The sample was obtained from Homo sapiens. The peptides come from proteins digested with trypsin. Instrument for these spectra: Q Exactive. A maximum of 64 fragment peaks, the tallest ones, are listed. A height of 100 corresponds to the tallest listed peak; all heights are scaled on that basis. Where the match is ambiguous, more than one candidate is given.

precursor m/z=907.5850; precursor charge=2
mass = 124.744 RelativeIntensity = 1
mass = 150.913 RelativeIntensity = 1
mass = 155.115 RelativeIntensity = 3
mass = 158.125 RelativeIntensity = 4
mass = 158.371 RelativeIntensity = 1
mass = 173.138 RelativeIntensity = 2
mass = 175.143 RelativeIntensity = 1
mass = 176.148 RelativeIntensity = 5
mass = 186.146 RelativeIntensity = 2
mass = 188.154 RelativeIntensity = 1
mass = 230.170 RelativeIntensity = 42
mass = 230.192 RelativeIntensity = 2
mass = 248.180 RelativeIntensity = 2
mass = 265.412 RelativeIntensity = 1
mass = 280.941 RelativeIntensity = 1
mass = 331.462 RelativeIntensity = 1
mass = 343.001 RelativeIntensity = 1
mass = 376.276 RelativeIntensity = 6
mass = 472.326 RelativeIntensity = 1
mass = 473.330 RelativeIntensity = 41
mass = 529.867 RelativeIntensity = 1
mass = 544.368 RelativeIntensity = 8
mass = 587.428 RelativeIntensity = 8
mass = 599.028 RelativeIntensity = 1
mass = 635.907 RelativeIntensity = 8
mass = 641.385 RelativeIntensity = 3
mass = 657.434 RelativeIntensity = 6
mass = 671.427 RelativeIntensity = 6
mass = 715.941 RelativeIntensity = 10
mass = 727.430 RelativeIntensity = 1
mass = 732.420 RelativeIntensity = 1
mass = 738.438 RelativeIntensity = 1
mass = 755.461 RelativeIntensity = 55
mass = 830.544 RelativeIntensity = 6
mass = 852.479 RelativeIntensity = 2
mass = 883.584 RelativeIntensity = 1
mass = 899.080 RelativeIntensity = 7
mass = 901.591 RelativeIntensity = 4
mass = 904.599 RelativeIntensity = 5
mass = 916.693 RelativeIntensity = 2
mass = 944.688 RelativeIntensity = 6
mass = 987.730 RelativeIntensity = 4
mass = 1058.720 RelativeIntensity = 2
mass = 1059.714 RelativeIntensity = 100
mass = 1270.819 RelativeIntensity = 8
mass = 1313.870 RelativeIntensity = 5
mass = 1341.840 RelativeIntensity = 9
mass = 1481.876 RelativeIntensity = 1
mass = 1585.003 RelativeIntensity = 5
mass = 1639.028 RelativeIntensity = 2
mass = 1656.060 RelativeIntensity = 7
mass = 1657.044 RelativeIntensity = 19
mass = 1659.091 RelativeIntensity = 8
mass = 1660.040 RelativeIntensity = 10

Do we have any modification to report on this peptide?
Yes, as follows: a TMT 6/10/11-plex tag on the N-terminus, a TMT 6/10/11-plex tag on K1, a TMT 6/10/11-plex tag on K2 and a TMT 6/10/11-plex tag on K8.

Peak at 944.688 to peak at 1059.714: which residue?
Gap: 115.026 | Match: aspartate (D) | Residue mass: 115.027

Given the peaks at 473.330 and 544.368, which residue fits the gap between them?
The residue mass of alanine (A) is 71.037, which matches the gap of 71.038.

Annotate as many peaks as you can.
376.276: y1+ +K(+229.16); 473.330: y2+ +P; 544.368: y3+ +A; 755.461: y5+ +PN; 587.428: b1+ +(+229.16)-K(+229.16); 944.688: b2+ +K(+229.16); 1059.714: b3+ +D; 1270.819: b5+ +PN; 635.907: b5++; 1341.840: b6+ +A; 671.427: b6++; 641.385: y4-NH3+; 738.438: y5-NH3+; 852.479: y6-H2O+; 916.693: a2+; 899.080: parent-NH3++; 230.170: whole tag

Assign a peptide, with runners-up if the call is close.
(+229.16)-K(+229.16)K(+229.16)DPNAPK(+229.16) - 99%

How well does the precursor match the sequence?
Theoretical m/z = 907.5871, thus error = -2.3 ppm.

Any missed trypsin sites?
2, on the C-terminal side of K1 and K2.